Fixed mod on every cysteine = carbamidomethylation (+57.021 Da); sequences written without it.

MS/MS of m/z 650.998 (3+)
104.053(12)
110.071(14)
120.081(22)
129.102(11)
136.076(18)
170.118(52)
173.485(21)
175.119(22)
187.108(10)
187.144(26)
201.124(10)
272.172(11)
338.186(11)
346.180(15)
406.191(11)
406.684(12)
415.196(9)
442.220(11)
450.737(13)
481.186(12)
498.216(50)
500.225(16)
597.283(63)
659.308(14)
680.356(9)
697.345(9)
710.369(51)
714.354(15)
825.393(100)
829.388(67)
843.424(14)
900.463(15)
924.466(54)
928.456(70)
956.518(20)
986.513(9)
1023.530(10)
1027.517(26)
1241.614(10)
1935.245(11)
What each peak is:
- y1 +R, 175.119
- y2 +Y, 338.186
- y3 +C, 498.216
- y4 +V, 597.283
- y5 +L, 710.369
- y6 +D, 825.393
- y7 +V, 924.466
- y8 +V, 1023.530
- b4, 500.225
- b5 +K[hydroxyisobutyryl], 714.354
- b6 +D, 829.388
- b6²⁺, 415.196
- b7 +V, 928.456
- b8 +V, 1027.517
- b10 +VD, 1241.614
- y3-NH3, 481.186
- b6-H2O²⁺, 406.191
- b6-NH3²⁺, 406.684
- a7, 900.463
- imm(H), 110.071
- imm(F), 120.081
- imm(Y), 136.076
Suggested sequence: NTFHK[hydroxyisobutyryl]DVVVDLVCYR (confidence 0.90)
Chemical formula: C87H135N23O26S; Calculated monoisotopic mass: 1949.9669 Da; Share of listed intensity explained: 71%; Observed mass: 1949.972 Da

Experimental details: Sample from Mus musculus. The digest was prepared with trypsin. Instrument: Q Exactive Plus, HCD.